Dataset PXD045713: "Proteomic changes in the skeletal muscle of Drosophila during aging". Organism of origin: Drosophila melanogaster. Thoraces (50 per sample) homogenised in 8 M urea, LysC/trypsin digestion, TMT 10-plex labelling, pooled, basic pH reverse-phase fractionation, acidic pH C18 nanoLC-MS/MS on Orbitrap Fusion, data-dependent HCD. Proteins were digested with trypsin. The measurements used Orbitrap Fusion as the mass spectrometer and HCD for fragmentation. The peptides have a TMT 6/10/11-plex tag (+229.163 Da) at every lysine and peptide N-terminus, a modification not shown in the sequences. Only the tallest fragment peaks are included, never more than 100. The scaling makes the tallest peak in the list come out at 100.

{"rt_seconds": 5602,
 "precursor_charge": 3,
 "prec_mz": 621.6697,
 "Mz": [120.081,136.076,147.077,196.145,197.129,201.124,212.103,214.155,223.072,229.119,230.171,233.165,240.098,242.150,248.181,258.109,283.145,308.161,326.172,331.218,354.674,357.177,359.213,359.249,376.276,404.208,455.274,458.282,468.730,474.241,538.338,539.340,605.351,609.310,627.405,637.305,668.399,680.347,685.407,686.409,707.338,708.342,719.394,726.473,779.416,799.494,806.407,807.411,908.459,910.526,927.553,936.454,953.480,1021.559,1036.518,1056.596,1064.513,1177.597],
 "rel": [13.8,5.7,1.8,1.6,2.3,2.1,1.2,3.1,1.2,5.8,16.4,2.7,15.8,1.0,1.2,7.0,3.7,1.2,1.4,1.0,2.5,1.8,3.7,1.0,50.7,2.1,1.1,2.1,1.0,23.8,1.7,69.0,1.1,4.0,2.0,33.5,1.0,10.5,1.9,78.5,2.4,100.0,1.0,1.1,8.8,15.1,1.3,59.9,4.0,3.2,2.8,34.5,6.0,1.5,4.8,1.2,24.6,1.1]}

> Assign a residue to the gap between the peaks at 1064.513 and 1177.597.
The two peaks differ by 113.084; this matches leucine or isoleucine (L/I), residue mass 113.084.

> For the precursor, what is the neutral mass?
1861.987 Da, i.e. (m/z − 1.00728) × 3.

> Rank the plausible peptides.
1) EDYAVEQIFYK (secure, 99%)

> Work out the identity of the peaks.
ion	m/z
y1	376.276
y2	539.340
y3	686.409
y4	799.494
y5	927.553
y6	1056.596
b1	359.213
b2	474.241
b3	637.305
b4	708.342
b5	807.411
b6	936.454
b7	1064.513
b8	1177.597
y1-NH3	359.249
y3-H2O	668.399
y5-NH3	910.526
a1	331.218
a3	609.310
a4	680.347
a5	779.416
a6	908.459
a7	1036.518
int VE-CO	201.124
int QI-CO	214.155
int VE	229.119
int EQ-H2O	240.098
int QI	242.150
int EQ	258.109
int VEQ	357.177
imm. F	120.081
imm. Y	136.076
intact tag	230.171

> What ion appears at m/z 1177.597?
Peak at m/z 1177.597, assigned b8: the first 8 residues (EDYAVEQI), charge 1+.

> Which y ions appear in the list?
y1, y2, y3, y4, y5 and y6.

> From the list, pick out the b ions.
b1, b2, b3, b4, b5, b6, b7 and b8.